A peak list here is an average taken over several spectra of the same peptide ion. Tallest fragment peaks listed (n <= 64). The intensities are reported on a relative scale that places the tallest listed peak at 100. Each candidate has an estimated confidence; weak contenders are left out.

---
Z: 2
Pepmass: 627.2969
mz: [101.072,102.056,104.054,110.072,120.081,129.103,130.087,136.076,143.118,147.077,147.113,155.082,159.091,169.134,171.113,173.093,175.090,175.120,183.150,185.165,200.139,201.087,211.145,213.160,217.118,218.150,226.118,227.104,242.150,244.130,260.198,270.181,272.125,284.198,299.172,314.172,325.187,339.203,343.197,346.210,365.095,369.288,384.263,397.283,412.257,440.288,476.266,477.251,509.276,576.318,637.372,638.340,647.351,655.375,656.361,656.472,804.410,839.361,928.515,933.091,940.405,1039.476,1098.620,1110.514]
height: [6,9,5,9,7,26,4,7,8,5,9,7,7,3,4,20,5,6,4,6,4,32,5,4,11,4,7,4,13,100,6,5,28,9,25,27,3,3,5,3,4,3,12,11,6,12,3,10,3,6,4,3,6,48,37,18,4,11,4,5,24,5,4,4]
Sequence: AEAVTC[+31.9898]AVMQAK, probability 0.99
Mods: dioxidation on C6; Elemental formula: C50H88N14O19S2; Calculated monoisotopic mass: 1252.5792 Da; Intensity explained: 39%; Backbone bonds with an ion: 8 of 11; Taxon: Escherichia coli
Interpreted peaks:
ion	m/z
a3	244.13
b2	201.09
b3	272.13
y1-18	129.10
a2	173.09
y4	477.25
imm(E)	102.06
y1	147.11
y6	647.35
imm(Q)	101.07
y5	576.32
imm(M)	104.05
y1-17	130.09
y2	218.15
y2-18	200.14
y3	346.21

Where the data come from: The sample originates from Escherichia coli. The fragmentation method was HCD.